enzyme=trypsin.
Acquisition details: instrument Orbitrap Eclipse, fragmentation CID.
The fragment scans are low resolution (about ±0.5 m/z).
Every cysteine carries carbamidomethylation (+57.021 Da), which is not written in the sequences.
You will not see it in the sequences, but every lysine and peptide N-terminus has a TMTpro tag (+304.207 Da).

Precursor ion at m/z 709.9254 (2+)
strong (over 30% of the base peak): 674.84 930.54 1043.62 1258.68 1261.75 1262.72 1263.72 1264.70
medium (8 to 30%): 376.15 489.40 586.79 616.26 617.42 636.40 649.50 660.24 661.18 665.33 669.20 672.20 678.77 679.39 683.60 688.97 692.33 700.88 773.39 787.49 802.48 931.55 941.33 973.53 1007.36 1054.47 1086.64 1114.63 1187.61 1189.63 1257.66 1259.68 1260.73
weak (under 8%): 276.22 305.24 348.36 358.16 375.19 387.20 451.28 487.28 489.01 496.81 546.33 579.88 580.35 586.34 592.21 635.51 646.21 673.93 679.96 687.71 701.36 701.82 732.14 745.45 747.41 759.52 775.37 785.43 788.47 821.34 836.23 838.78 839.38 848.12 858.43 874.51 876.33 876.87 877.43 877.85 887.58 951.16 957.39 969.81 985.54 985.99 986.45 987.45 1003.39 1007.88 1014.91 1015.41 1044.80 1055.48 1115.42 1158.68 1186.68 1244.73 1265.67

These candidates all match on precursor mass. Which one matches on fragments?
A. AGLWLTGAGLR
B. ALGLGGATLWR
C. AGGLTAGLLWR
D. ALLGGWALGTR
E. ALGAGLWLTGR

Pick E, ALGAGLWLTGR.

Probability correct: 0.99
Labelled peaks: a1 at 348.36, b1 at 376.15, b2 at 489.40, b3 at 546.33, b4 at 617.42, parent-H2O++ at 700.88, y6 at 745.45, a6 at 759.52, y7-NH3 at 785.43, b6 at 787.49, b6 iso1 at 788.47, y7 at 802.48, y9 at 930.54, y9 iso1 at 931.55, b7 at 973.53, y10 at 1043.62, y10 iso1 at 1044.80, b8 at 1086.64, b9 at 1187.61, b10 at 1244.73